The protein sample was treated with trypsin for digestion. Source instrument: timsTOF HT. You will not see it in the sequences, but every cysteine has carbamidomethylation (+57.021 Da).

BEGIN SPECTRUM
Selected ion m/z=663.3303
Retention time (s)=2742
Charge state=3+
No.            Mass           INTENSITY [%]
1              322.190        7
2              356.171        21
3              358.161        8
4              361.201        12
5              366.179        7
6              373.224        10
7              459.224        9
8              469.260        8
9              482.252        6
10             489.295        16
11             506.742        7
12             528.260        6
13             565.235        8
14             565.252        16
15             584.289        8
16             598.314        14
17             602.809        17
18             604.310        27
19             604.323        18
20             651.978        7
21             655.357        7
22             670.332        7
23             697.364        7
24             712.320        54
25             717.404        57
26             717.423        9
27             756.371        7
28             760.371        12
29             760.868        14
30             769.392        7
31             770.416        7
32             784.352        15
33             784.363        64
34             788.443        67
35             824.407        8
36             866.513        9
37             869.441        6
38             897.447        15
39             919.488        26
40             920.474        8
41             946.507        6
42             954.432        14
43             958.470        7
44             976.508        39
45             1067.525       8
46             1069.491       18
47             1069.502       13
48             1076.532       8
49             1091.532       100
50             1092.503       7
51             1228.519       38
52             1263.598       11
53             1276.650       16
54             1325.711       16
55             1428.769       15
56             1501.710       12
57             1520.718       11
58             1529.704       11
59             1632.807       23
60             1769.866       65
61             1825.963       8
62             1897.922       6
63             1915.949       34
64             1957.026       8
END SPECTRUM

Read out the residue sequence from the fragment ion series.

Converting the precursor at m/z 663.3303 (3+) to neutral mass gives 1986.969 Da.

y fragments, read from the C-terminus, starting with one water and one proton (19.018):
y2 361.201: +342.183 = a gap that fits R + W (order open)
y3 489.295: +128.094 = K
y4 604.323: +115.028 = D
y5 717.404: +113.081 = L/I
y6 788.443: +71.039 = A
y7 919.488: +131.045 = M
y8 976.508: +57.020 = G
y9 1091.532: +115.024 = maybe D
y? 1632.807: +541.275 = a gap (residues unknown)
y? 1769.866: +137.059 = H
MH+ - last y ion: 218.11 = a gap that fits A + F (order open)

b fragments, read from the N-terminus, starting with one proton (1.007):
b? 356.171: +355.164 = a gap (residues unknown)
b? 469.260: +113.089 = L/I
b? 584.289: +115.029 = D
b? 784.363: +200.074 = a gap that fits A + E (order open)
b? 897.447: +113.084 = L/I
b? 1069.491: +172.044 = a gap that fits D + G (order open)

Together the steps give (218.11 Da)HLD(200.074 Da)L(115.024 Da)GMALDK(342.183 Da), with each open stretch written as its mass. L is written for L/I.

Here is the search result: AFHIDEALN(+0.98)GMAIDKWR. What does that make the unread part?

218.11 Da is AF, whose residues add up to 218.106.
200.074 Da is EA, whose residues add up to 200.080.
115.024 Da is N(+0.98), whose residues add up to 115.027.
342.183 Da is WR, whose residues add up to 342.180.
The peptide's calculated mass is 1986.962 Da.

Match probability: 99%
Fragment annotation: 356.171: b3 | 358.161: internal IDE | 361.201: y2 | 366.179: internal HID | 469.260: b4 | 489.295: y3 | 506.742: b9^2 | 584.289: b5 | 602.809: y10^2 | 604.323: y4 | 717.404: y5 | 756.371: a7 | 760.371: y13^2 | 760.868: y13^2+i | 784.363: b7 | 788.443: y6 | 897.447: b8 | 919.488: y7 | 976.508: y8 | 1069.491: b10 | 1091.532: y9 | 1501.710: y13-18 | 1632.807: y14 | 1769.866: y15